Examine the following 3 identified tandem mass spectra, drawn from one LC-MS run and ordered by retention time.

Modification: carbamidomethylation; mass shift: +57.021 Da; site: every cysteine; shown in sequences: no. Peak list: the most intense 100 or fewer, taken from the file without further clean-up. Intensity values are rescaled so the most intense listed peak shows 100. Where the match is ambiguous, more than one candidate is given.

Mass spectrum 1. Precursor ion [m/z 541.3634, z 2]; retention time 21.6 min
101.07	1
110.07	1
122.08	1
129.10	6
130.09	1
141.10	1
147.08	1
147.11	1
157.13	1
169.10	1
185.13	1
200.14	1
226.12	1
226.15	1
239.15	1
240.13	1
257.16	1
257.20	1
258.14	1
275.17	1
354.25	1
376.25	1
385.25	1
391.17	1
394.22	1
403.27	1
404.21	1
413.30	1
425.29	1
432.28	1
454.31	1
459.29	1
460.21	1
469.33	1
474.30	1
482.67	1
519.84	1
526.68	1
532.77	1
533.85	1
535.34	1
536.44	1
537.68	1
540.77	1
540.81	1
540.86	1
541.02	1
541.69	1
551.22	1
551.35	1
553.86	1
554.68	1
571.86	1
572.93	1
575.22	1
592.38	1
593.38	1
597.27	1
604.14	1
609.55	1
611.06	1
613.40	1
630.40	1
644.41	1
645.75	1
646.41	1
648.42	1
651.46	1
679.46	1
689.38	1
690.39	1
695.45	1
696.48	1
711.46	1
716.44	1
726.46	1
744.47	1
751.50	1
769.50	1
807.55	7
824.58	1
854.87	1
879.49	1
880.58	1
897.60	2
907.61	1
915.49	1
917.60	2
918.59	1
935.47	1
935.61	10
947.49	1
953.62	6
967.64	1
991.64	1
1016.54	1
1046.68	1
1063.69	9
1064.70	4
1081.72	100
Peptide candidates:
* ALKRPIKQK (confidence 90%)
Elemental formula: C49H92N16O11; Precursor mass error: -0.8 ppm; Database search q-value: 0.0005; Measured neutral mass: 1080.712 Da; Order not shown by the fragments: A1-L2, P5-I6
What each peak is:
101.07 imm Q
129.10 y1-H2O
130.09 y1-NH3
147.11 y1
157.13 a2
185.13 b2
257.16 y2-H2O
258.14 y2-NH3
275.17 y2
385.25 y6 2+
403.27 y3
469.33 b4
613.40 y5
651.46 a6
679.46 b6
769.50 y6
807.55 b7
880.58 y7-NH3
897.60 y7
907.61 a8
917.60 b8-H2O
918.59 b8-NH3
935.61 b8
1081.72 prec

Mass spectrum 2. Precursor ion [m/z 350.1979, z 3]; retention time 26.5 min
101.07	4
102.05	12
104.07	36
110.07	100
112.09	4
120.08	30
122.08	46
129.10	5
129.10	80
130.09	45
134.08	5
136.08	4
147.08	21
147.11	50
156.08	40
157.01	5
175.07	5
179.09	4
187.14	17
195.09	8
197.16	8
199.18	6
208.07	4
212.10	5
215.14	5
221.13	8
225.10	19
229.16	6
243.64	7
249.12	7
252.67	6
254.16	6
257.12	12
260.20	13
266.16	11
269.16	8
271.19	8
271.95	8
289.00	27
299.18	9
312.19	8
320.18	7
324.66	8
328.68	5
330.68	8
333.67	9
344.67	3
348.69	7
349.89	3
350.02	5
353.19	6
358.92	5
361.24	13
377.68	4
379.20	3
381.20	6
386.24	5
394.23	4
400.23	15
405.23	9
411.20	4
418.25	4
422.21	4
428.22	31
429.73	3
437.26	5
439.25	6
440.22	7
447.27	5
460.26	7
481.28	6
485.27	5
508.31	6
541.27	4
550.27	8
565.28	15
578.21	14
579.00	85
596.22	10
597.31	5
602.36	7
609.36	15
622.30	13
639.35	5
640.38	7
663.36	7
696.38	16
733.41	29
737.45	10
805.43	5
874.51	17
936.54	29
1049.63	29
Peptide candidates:
* SSHKTFTIK (confidence 99%)
Elemental formula: C47H77N13O14; Precursor mass error: +0.5 ppm; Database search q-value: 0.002; Measured neutral mass: 1047.572 Da; Order not shown by the fragments: none
What each peak is:
110.07 imm H
120.08 imm F
129.10 y1-H2O
130.09 y1-NH3
147.08 a2
147.11 y1
175.07 b2
212.10 b4-NH3 2+
260.20 y2
344.67 b6 2+
353.19 internal SHK
361.24 y3
422.21 b4-H2O
440.22 b4
481.28 y8 2+
508.31 y4
541.27 b5
609.36 y5
737.45 y6
874.51 y7

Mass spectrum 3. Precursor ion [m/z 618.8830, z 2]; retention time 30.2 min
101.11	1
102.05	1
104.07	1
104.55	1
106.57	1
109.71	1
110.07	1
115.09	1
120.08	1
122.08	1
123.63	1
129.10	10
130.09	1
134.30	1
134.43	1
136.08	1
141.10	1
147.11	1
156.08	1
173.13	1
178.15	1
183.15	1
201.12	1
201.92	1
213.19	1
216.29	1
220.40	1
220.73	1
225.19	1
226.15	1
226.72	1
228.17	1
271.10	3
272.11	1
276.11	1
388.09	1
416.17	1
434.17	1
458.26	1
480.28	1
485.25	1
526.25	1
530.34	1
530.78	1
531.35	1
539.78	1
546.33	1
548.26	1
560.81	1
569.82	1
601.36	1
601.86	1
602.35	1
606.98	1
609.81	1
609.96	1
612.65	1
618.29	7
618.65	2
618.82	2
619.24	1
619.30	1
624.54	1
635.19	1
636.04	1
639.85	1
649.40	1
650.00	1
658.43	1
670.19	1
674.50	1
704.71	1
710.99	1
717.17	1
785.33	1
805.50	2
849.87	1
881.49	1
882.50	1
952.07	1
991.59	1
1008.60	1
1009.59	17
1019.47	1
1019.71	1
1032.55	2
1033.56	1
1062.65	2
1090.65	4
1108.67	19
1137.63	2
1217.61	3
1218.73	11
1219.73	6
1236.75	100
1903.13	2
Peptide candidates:
* KVGFFKRNLK (confidence 90%)
Elemental formula: C59H97N17O12; Precursor mass error: +1.0 ppm; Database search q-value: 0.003; Measured neutral mass: 1235.751 Da; Order not shown by the fragments: G3-F4, R7-L9
What each peak is:
101.11 a1
120.08 imm F
129.10 y1-H2O
130.09 y1-NH3
147.11 y1
228.17 b2
480.28 b8-H2O 2+
530.34 y4
546.33 y9-NH3 2+
658.43 y5
805.50 y6
1009.59 y8
1062.65 a9
1090.65 b9
1108.67 y9
1236.75 prec

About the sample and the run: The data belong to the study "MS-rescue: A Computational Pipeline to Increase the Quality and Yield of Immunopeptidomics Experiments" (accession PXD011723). The specimen is from Homo sapiens. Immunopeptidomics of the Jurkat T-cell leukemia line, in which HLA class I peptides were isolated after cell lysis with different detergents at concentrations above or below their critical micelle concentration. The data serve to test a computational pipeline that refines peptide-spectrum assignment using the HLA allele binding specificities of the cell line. Detergent lysis, W6/32 anti-HLA class I immunoprecipitation, acid elution, reversed-phase prefractionation pooled into two fractions (odd/even), nano-UPLC-MS/MS on Orbitrap Fusion Lumos, unspecific cleavage, label-free. Which protease was used? None; the peptides were measured undigested. The measurements were made on Orbitrap Fusion Lumos.